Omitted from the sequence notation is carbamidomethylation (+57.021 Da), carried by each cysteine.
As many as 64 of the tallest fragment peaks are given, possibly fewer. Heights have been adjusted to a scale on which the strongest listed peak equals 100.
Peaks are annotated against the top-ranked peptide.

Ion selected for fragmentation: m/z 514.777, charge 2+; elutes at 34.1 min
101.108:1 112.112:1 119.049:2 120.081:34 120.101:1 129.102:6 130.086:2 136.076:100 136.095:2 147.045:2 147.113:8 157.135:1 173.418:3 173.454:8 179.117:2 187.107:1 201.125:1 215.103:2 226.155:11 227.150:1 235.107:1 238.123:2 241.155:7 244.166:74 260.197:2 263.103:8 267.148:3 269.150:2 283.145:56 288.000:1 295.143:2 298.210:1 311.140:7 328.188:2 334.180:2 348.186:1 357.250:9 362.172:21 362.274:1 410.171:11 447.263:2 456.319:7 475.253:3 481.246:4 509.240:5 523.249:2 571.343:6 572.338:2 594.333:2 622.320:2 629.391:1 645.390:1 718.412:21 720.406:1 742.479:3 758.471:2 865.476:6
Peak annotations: {"Imm-K": 101.108, "Imm-F": 120.081, "y1-H2O+": 129.102, "y1-NH3+": 130.086, "Imm-Y": 136.076, "y1+": 147.113, "internal-DV-CO": 187.107, "internal-DV": 215.103, "y2-H2O+": 226.155, "internal-FD-CO": 235.107, "y2+": 244.166, "internal-FD": 263.103, "internal-FF-CO": 267.148, "a2+": 283.145, "internal-FF": 295.143, "b2+": 311.140, "internal-DVL": 328.188, "y3+": 357.250, "internal-FDV": 362.172, "internal-FFD": 410.171, "y4+": 456.319, "internal-FDVL": 475.253, "internal-FFDV": 509.240, "y5+": 571.343, "y6+": 718.412, "y7+": 865.476}
Best hit: YFFDVLPK
Probability correct: 0.99
Mods: none
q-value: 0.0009
Observed mass: 1027.539 Da

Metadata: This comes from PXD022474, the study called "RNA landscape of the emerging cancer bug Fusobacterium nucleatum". The sample is from Fusobacterium nucleatum subsp. nucleatum ATCC 23726. Sample conditions: strain: ATCC 23726. The proteins were cleaved with trypsin. Instrument: Orbitrap Fusion; fragmentation: HCD.